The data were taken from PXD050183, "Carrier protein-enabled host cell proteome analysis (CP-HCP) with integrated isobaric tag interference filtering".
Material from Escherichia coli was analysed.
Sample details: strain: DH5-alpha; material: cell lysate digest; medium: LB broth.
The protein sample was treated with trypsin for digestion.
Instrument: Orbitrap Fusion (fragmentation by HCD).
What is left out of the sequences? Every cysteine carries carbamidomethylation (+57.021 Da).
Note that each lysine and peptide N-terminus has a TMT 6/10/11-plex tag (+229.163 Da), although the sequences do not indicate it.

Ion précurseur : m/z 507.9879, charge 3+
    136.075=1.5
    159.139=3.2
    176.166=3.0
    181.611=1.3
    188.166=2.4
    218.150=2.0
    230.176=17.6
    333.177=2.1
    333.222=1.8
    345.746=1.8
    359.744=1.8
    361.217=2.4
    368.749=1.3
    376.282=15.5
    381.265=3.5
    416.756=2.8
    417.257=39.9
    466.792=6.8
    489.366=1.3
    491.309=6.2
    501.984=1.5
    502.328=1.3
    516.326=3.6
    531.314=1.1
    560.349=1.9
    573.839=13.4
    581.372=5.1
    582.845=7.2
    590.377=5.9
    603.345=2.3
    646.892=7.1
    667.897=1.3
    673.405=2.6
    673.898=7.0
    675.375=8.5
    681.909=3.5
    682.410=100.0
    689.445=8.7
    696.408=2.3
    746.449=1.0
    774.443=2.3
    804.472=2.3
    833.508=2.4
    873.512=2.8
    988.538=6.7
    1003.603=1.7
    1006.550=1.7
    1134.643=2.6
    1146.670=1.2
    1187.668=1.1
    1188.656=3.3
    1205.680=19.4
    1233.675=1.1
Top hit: MKDVVDK
Estimated probability: 99%
Intensity explained: 34%; Bond coverage: 6 of 6; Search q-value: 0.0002; From protein: UPF0381 protein YiiS (yiiS, P32162); Protein positions: 1-7; Protein's organism: Escherichia coli; Neutral mass: 1520.942 Da
Fragment annotation:
    136.075=1.5 = ?
    159.139=3.2 = ?
    176.166=3.0 = ?
    181.611=1.3 = ?
    188.166=2.4 = ?
    218.150=2.0 = ?
    230.176=17.6 = ?
    333.177=2.1 = ?
    333.222=1.8 = a1
    345.746=1.8 = ?
    359.744=1.8 = b2 2+
    361.217=2.4 = b1
    368.749=1.3 = ?
    376.282=15.5 = y1
    381.265=3.5 = ?
    416.756=2.8 = ?
    417.257=39.9 = b3 2+
    466.792=6.8 = b4 2+
    489.366=1.3 = ?
    491.309=6.2 = y2
    501.984=1.5 = precursor-H2O 3+
    502.328=1.3 = ?
    516.326=3.6 = b5 2+
    531.314=1.1 = ?
    560.349=1.9 = ?
    573.839=13.4 = b6 2+
    581.372=5.1 = y6 2+
    582.845=7.2 = ?
    590.377=5.9 = y3
    603.345=2.3 = ?
    646.892=7.1 = ?
    667.897=1.3 = ?
    673.405=2.6 = ?
    673.898=7.0 = ?
    675.375=8.5 = ?
    681.909=3.5 = ?
    682.410=100.0 = ?
    689.445=8.7 = y4
    696.408=2.3 = ?
    746.449=1.0 = ?
    774.443=2.3 = ?
    804.472=2.3 = y5
    833.508=2.4 = b3
    873.512=2.8 = ?
    988.538=6.7 = ?
    1003.603=1.7 = ?
    1006.550=1.7 = ?
    1134.643=2.6 = ?
    1146.670=1.2 = b6
    1187.668=1.1 = ?
    1188.656=3.3 = ?
    1205.680=19.4 = ?
    1233.675=1.1 = ?